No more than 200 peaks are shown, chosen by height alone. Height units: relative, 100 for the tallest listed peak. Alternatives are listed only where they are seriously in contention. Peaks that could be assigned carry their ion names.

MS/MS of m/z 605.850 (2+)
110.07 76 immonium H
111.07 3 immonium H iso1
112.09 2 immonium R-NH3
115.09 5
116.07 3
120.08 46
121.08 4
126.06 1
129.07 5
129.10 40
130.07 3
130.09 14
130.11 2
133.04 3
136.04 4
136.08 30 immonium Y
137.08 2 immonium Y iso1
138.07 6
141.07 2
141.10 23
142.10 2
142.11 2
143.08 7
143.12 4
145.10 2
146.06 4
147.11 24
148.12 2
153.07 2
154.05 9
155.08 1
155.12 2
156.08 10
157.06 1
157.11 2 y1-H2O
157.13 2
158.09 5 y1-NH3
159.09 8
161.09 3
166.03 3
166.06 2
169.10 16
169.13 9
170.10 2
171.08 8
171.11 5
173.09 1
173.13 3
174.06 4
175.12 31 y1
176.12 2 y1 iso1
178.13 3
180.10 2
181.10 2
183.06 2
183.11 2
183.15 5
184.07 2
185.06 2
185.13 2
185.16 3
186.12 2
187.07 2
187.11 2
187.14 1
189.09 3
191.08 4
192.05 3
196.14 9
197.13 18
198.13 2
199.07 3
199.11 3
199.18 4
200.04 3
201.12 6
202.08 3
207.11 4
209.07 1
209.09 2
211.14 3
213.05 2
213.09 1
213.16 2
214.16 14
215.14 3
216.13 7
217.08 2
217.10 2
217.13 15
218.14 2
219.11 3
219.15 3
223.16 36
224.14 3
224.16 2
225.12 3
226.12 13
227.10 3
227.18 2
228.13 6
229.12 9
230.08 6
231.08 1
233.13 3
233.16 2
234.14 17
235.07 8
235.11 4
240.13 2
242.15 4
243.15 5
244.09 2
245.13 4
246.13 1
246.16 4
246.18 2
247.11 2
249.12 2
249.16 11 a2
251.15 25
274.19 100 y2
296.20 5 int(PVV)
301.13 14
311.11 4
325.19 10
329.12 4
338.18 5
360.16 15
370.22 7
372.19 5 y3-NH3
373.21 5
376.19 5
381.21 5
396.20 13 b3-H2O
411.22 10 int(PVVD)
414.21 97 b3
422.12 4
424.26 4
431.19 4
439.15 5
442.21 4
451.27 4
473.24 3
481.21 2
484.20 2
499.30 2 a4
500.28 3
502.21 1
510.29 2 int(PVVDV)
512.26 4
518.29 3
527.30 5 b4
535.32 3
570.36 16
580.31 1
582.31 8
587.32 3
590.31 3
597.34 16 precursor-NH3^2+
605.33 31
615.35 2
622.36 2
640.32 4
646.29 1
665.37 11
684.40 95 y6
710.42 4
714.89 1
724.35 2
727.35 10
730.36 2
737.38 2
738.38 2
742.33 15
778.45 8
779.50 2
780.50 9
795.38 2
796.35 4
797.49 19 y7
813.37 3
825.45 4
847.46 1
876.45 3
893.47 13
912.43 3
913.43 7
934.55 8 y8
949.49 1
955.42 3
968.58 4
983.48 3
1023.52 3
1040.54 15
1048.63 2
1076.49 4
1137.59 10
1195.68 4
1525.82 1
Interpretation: IYHIPVVDVR (confidence 0.98)
Modified residues: none
Calculated mass: 1209.6870 Da
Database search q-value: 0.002
Protein: Large ribosomal subunit protein uL23m (LOC118274092, A0A2H1WAQ1)
Position in protein: 59-68
Organism: Spodoptera frugiperda
Residues whose order the peaks leave open: I1-Y2, P5-D8

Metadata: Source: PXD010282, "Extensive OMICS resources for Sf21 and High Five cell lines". The study's record names Spodoptera frugiperda and Trichoplusia ni. Sample details: strain: Sf21; material: cells; extract: tryptic peptides, high pH reversed-phase prefractionated; method: MaxQuant Andromeda peak list, HCD FTMS. Enzymatic digestion was performed using trypsin. Fragment m/z values are singly charged equivalents where a charge could be assigned, and as recorded otherwise.